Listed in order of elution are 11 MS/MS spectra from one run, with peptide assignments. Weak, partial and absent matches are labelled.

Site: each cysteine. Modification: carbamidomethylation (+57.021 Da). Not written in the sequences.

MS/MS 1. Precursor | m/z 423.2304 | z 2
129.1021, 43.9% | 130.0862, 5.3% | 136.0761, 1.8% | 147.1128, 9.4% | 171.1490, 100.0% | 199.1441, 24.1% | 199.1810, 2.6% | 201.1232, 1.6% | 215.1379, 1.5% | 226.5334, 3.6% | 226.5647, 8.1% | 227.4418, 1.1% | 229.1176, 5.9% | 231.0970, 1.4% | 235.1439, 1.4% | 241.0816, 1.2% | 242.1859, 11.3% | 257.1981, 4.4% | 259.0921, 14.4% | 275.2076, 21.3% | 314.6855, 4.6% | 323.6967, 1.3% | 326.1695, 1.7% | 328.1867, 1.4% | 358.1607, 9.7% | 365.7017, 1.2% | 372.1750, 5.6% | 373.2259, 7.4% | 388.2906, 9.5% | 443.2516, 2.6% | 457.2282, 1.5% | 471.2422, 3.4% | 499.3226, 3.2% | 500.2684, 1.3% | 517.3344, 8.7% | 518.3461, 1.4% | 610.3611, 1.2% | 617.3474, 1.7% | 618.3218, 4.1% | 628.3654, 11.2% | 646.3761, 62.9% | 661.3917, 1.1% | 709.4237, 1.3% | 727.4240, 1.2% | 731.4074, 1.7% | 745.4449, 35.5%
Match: unassigned
Some peaks fit a peptide that may have been co-isolated: VVEEIKK/2 at m/z 422.76, with 147.1128 = y1, 199.1441 = b2, 275.2076 = y2, 328.1867 = b3, 388.2906 = y3, 457.2282 = b4, 517.3344 = y4, 646.3761 = y5, 745.4449 = y6

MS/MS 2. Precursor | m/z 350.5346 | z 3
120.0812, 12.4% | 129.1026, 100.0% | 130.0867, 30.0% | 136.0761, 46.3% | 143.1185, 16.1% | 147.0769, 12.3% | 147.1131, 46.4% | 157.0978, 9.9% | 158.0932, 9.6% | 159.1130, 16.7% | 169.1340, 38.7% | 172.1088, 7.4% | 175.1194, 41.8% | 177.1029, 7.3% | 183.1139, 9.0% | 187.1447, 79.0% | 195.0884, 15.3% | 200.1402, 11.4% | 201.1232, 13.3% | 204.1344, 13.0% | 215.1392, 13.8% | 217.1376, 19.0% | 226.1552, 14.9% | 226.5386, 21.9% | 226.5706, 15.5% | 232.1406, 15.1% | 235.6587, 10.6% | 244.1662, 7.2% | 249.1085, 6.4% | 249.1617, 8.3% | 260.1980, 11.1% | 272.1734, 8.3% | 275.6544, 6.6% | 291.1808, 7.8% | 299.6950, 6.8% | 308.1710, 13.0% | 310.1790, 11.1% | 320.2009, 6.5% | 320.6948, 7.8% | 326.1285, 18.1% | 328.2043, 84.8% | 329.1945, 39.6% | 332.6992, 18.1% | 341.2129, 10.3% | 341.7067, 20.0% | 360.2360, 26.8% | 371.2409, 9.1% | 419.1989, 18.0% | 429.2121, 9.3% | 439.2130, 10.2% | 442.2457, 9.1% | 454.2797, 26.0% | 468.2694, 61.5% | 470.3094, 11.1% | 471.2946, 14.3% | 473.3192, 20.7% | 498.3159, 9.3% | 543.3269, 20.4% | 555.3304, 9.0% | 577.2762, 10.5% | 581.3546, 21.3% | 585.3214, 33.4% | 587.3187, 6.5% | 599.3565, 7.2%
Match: RFDASIKGR (low)
Annotated peaks: 175.1194 = y1, 232.1406 = y2, 360.2360 = y3, 473.3192 = y4, 419.1989 = b3, 577.2762 = b5, 158.0932 = y1-NH3, 172.1088 = y3-NH3 2+, 543.3269 = y5-NH3, 120.0812 = imm(F)

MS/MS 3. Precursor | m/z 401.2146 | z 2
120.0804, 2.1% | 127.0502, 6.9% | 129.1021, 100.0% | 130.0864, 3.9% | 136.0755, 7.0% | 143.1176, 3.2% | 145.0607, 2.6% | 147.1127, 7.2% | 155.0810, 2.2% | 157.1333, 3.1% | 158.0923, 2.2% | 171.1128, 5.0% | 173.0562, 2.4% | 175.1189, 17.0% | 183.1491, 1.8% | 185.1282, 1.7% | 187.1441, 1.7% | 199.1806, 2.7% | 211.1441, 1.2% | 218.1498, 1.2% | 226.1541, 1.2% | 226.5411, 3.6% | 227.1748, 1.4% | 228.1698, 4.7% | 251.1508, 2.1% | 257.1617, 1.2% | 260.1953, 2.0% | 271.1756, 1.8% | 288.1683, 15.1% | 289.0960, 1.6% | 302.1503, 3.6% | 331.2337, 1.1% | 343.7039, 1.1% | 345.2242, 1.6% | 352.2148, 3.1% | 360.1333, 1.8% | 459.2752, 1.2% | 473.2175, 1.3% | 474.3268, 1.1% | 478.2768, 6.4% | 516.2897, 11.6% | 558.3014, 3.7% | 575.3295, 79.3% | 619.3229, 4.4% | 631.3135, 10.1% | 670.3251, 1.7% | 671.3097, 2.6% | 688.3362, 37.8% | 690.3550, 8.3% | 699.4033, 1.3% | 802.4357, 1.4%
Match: IGDGNGLR (high)
PTMs: none
Precursor error: +0.7 ppm
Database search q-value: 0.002
Order taken from the database: G4-N5, G6-L7
Annotated peaks: 175.1189 = y1, 345.2242 = y3, 516.2897 = y5, 631.3135 = y6, 688.3362 = y7, 171.1128 = b2, 158.0923 = y1-NH3, 271.1756 = y2-NH3, 670.3251 = y7-H2O, 671.3097 = y7-NH3, 143.1176 = a2

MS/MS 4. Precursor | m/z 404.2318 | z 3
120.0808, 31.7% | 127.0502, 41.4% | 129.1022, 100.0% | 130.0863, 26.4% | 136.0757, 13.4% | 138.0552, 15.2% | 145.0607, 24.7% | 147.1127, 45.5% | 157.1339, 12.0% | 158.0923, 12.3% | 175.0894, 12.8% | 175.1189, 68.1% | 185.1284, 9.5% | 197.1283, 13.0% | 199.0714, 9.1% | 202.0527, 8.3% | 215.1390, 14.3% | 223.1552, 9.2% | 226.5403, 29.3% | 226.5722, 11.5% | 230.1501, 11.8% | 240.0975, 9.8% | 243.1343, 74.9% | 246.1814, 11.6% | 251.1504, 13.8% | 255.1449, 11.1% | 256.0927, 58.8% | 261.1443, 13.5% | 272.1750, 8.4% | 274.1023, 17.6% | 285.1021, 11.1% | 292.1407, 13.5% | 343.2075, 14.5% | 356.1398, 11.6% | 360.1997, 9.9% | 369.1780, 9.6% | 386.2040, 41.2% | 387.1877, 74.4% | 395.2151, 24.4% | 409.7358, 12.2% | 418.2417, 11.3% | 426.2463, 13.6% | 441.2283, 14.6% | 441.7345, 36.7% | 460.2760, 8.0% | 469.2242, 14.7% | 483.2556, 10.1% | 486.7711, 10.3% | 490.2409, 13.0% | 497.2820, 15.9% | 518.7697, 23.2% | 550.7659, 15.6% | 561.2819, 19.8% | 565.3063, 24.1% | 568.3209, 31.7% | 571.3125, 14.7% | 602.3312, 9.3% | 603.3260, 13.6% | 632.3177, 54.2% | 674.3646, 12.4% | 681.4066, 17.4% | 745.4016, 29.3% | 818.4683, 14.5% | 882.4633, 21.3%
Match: none found
Some peaks fit a peptide that may have been co-isolated: IAM[Oxidation]HIAAM[Oxidation]APR/3 at m/z 405.21, with 175.1189 = y1, 185.1284 = b2, 343.2075 = y3, 469.2242 = b4, 490.2409 = y4, 561.2819 = y5, 632.3177 = y6, 745.4016 = y7, 882.4633 = y8

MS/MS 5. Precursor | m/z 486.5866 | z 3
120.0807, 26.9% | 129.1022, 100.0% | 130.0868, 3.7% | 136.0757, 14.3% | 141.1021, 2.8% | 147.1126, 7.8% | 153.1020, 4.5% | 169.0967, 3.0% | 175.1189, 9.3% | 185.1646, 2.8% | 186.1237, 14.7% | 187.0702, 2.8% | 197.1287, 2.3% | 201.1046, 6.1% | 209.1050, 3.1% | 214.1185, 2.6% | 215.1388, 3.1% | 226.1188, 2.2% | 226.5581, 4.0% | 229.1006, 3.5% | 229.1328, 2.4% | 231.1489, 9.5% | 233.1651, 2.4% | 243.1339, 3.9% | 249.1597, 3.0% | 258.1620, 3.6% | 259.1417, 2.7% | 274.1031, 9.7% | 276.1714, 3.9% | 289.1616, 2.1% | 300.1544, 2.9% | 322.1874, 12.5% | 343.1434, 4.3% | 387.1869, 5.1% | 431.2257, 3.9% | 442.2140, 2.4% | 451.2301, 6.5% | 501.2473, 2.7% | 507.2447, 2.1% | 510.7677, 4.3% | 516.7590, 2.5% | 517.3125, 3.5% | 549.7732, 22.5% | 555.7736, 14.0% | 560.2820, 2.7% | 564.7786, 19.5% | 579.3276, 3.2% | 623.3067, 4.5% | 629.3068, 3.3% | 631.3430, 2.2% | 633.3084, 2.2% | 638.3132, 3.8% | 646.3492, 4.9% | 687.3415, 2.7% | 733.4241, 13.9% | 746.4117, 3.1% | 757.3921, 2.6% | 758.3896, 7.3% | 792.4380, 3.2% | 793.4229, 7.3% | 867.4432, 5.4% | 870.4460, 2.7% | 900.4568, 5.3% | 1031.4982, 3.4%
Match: unknown

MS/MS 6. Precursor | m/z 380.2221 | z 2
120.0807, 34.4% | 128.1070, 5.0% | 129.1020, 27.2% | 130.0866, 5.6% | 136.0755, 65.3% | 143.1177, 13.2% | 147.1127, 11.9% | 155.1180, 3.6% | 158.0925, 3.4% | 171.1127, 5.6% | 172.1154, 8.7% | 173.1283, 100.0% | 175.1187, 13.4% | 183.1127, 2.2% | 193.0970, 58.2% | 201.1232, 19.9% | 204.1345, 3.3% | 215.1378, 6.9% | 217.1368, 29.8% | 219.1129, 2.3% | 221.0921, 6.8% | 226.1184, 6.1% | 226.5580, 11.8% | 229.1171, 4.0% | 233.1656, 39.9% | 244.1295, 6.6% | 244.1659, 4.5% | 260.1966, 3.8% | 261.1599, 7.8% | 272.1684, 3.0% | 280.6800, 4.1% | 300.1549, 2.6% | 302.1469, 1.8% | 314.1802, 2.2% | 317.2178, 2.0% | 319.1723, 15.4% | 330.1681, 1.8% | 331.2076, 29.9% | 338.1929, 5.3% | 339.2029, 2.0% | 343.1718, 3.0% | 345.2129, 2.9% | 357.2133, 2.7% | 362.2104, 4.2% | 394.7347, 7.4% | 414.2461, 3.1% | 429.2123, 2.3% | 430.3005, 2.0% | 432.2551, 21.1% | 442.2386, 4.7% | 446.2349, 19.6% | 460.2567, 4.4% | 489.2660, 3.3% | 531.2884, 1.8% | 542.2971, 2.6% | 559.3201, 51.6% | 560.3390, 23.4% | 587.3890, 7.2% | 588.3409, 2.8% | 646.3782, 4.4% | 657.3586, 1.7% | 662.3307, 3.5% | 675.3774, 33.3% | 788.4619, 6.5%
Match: no peptide assigned

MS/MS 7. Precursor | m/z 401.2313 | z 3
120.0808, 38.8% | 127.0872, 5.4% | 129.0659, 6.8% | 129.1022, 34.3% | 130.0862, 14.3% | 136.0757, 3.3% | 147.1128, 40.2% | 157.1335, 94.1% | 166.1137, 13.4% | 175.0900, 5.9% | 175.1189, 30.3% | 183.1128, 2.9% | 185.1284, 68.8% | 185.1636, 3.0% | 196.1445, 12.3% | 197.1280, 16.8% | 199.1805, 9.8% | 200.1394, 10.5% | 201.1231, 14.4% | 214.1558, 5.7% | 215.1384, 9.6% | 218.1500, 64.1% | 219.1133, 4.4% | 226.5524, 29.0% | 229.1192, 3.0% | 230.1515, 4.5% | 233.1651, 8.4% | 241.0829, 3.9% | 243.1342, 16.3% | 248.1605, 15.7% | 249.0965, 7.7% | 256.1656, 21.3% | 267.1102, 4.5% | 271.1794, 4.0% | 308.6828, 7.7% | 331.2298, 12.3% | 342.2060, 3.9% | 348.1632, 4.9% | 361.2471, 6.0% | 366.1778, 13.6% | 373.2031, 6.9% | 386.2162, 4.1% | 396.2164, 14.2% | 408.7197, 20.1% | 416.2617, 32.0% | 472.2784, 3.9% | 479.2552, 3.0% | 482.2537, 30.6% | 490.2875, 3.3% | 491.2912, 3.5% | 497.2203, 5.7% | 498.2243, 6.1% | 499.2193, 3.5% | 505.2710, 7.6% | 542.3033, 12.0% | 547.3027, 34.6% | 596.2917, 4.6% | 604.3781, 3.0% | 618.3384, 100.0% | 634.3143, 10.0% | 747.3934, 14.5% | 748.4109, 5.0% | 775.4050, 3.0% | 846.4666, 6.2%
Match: ILEVLESKDR (medium)
Annotated peaks: 175.1189 = y1, 505.2710 = y4, 634.3143 = y5, 747.3934 = y6, 846.4666 = y7, 479.2552 = y8-H2O 2+, 199.1805 = a2
Looks chimeric with: ALAMGALR/2 at m/z 401.73, with 185.1284 = b2, 256.1656 = b3, 416.2617 = y4, 547.3027 = y5, 618.3384 = y6

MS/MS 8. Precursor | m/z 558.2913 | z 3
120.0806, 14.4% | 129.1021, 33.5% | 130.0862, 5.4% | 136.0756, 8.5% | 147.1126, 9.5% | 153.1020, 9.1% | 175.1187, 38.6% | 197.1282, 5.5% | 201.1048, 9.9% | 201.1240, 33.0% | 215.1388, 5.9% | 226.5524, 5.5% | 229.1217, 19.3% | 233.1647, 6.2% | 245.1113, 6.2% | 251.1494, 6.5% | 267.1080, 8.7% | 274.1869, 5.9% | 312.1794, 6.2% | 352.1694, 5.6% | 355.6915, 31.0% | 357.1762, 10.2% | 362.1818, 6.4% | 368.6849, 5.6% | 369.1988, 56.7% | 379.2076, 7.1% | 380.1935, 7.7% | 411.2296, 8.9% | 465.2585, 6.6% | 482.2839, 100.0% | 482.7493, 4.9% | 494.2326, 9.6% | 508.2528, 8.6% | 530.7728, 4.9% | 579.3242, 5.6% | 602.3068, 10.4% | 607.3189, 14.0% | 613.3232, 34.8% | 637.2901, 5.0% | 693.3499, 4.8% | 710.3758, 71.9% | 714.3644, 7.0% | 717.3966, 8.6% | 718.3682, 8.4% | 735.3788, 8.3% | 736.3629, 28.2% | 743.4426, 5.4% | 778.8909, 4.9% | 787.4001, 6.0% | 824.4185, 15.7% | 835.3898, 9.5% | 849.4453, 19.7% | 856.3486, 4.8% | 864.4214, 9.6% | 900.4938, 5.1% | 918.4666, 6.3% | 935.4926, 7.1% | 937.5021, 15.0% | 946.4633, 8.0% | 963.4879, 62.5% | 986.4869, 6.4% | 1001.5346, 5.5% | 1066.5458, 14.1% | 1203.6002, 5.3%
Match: no peptide assigned

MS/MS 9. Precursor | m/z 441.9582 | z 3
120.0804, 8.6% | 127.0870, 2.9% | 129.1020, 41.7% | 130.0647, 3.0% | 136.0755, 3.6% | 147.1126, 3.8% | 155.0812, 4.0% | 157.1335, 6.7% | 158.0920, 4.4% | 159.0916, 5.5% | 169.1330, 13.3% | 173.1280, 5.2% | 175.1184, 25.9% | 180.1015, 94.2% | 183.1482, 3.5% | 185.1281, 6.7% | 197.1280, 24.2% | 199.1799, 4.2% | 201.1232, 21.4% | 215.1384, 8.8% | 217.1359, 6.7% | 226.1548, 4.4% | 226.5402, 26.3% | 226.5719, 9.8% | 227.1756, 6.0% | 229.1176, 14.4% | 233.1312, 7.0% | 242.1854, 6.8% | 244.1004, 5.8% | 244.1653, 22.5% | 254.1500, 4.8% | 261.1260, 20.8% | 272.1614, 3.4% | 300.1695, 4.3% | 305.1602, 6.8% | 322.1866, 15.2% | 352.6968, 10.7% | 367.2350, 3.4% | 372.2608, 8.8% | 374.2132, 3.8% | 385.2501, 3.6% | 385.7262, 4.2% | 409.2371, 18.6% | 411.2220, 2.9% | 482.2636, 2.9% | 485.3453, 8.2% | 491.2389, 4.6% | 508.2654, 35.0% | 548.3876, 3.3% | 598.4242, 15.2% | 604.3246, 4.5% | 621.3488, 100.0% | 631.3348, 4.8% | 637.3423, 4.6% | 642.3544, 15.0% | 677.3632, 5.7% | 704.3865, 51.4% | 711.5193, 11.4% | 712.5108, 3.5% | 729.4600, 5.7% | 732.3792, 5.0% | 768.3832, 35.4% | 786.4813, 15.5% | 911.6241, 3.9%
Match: VELASIILLKPK (fairly high)
PTMs: none
Precursor error: -0.7 ppm
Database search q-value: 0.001
Order taken from the database: V1-E2, L3-A4, S5-I6
Annotated peaks: 147.1126 = y1, 244.1653 = y2, 372.2608 = y3, 485.3453 = y4, 598.4242 = y5, 711.5193 = y6, 911.6241 = y8, 548.3876 = y10 2+, 229.1176 = b2, 129.1020 = y1-H2O, 226.1548 = y2-H2O, 482.2636 = b5-H2O, 201.1232 = a2

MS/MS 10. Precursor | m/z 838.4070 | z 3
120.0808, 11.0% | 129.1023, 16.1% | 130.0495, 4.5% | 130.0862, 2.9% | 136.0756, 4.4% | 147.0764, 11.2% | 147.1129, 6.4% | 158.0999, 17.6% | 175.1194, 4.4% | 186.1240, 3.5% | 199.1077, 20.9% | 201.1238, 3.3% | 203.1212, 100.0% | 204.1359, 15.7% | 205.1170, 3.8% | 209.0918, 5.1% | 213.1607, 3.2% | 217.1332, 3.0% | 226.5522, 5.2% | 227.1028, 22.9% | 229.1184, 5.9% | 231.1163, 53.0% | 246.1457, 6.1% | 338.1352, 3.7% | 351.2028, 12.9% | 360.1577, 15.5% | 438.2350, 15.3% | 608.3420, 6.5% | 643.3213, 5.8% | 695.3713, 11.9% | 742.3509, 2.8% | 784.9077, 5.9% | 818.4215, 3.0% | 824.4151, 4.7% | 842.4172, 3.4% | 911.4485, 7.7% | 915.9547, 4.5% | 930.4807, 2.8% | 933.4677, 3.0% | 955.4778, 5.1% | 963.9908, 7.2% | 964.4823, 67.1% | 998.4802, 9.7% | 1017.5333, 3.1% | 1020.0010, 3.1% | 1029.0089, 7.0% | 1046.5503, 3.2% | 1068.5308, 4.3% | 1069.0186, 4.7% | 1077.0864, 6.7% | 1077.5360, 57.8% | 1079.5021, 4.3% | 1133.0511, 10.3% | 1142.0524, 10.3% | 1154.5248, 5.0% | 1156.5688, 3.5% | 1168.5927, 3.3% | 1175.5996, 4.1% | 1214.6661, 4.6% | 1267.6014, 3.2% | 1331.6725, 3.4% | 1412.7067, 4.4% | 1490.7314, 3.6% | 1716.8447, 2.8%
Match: unassigned
Some peaks fit a peptide that may have been co-isolated: MVEPEPFDRPFGLSSQSGLSFGK/3 at m/z 838.08, with 147.1129 = y1, 204.1359 = y2, 231.1163 = b2, 351.2028 = y3, 360.1577 = b3, 438.2350 = y4, 608.3420 = y6, 695.3713 = y7

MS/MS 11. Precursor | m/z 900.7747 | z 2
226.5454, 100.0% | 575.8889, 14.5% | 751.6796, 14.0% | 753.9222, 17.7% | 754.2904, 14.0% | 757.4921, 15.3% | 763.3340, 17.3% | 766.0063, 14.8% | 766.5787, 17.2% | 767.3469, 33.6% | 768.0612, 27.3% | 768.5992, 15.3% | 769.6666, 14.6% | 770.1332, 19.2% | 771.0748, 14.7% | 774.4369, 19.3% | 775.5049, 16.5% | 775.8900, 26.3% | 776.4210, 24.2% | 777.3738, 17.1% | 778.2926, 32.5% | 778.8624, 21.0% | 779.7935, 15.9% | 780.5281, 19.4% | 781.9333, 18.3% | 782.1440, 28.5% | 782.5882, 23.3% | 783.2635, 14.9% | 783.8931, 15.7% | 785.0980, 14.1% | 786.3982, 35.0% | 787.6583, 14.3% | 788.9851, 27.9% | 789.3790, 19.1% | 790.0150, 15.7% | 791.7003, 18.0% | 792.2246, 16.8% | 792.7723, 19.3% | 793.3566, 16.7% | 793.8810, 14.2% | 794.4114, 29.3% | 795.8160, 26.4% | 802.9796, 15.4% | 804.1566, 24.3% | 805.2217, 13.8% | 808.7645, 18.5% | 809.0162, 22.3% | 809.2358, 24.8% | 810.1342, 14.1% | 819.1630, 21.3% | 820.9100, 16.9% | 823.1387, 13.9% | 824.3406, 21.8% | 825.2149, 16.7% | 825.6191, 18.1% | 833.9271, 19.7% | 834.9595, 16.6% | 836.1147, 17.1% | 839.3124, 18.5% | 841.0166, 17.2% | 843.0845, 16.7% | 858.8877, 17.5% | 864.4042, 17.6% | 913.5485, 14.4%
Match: unknown

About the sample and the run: The sample material stems from Fervidobacterium pennivorans DSM 9078. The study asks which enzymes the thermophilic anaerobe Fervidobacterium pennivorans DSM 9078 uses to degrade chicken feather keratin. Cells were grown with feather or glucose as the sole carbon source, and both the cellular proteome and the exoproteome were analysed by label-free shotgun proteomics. Sample conditions: strain: DSM 9078; genome: CP003260. The sample was digested using trypsin. Mass spectrometer used: Orbitrap Exploris 480.